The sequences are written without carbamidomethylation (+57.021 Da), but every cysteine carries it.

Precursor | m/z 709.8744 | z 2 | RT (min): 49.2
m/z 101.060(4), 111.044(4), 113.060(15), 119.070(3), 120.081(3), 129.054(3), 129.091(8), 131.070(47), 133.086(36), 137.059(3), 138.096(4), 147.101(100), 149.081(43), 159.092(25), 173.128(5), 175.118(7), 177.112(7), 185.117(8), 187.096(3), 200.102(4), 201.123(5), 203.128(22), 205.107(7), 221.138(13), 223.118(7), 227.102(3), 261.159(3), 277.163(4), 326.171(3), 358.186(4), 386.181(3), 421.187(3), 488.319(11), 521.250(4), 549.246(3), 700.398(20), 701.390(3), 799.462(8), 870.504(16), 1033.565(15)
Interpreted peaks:
- 175.118: y(1) +R
- 488.319: y(4) +LSL
- 700.398: y(6) +PD
- 799.462: y(7) +V
- 870.504: y(8) +A
- 1033.565: y(9) +Y
- 200.102: b(3) +AGA
- 386.181: b(4) +W
- 549.246: b(5) +Y
- 358.186: a(4)
- 521.250: a(5)
- 326.171: internal PDL
- 421.187: internal AWY
- 159.092: imm. W
Match: AGAWYAVPDLSLR
Chance of being right: 99%
Could also be: none found
Mods: none
Molecular formula: C66H99N17O18
Calculated monoisotopic mass: 1417.7354 Da
Precursor mass error: -0.8 ppm
Backbone bonds with an ion: 7 of 12
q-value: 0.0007
Protein: AB hydrolase-1 domain-containing protein (OsJ_20234, B9FRN8)
Position in protein: 67-79
Neutral mass: 1417.734 Da

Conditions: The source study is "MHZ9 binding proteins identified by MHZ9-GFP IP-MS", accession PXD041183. The biological material was derived from Oryza sativa. The sample: material: etiolated seedlings; treatment: ethylene; dose: 10 μL/L; time: 8 h ethylene, 2-day-old seedlings; extract: GFP-Trap immunoprecipitation. Proteins were cut into peptides with trypsin. Acquired on Q Exactive.